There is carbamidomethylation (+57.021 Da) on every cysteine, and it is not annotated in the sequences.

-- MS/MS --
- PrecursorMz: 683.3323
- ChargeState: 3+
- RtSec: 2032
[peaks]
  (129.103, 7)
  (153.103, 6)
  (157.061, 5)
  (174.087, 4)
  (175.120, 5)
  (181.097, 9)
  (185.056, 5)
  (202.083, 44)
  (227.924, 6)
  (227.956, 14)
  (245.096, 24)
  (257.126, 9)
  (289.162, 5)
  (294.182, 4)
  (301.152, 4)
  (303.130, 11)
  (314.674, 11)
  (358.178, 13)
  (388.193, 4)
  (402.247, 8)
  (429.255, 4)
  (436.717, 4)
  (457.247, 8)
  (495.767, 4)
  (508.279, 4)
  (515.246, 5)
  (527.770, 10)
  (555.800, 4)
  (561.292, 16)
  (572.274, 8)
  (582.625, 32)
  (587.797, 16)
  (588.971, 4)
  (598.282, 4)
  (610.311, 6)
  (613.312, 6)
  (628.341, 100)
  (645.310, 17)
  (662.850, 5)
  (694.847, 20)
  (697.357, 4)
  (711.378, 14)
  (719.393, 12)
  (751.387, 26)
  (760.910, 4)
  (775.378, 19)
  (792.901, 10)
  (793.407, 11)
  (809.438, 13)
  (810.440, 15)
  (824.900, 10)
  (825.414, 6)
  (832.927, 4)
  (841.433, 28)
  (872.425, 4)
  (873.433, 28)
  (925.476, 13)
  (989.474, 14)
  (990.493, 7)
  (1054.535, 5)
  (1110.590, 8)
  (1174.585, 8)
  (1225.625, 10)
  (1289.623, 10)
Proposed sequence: SNTPM[Oxidation]LVDGKDVM[Oxidation]PEINR, 99%
Precursor error: +1.8 ppm | Backbone bonds with an ion: 13 of 17 | Measured neutral mass: 2046.975 Da | Order not shown by the fragments: S1-N2, G9-K10, D11-V12, P14-E15
Peak annotations: 174.087 is a_2 | 175.120 is y_1 | 185.056 is b_2-NH3 | 202.083 is b_2 | 245.096 is int. PM[Oxidation] | 289.162 is y_2 | 301.152 is int. DGK | 303.130 is b_3 | 314.674 is y_5²⁺ | 358.178 is int. PM[Oxidation]L | 388.193 is y_6²⁺ | 402.247 is y_3 | 457.247 is int. PM[Oxidation]LV | 555.800 is y_10-CH4SO²⁺ | 572.274 is int. PM[Oxidation]LVD | 582.625 is y_15³⁺ | 587.797 is y_10²⁺ | 613.312 is y_11-CH4SO²⁺ | 628.341 is y_5 | 645.310 is y_11²⁺ | 662.850 is y_12-CH4SO²⁺ | 694.847 is y_12²⁺ | 711.378 is y_6-CH4SO | 719.393 is y_13-CH4SO²⁺ | 751.387 is y_13²⁺ | 775.378 is y_6 | 824.900 is y_14²⁺ | 841.433 is y_15-CH4SO²⁺ | 873.433 is y_15²⁺ | 925.476 is y_8-CH4SO | 989.474 is y_8 | 1110.590 is y_10-CH4SO | 1174.585 is y_10 | 1225.625 is y_11-CH4SO | 1289.623 is y_11

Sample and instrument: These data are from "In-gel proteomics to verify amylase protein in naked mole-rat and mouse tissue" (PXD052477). The study's record names Mus musculus and Heterocephalus glaber. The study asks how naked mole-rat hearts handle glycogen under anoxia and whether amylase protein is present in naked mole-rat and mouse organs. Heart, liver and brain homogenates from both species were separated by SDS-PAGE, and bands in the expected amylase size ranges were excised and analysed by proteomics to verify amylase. Experimental condition: extract: in-gel tryptic digest. Digestion enzyme: trypsin. Acquired on Orbitrap Exploris 480 with HCD.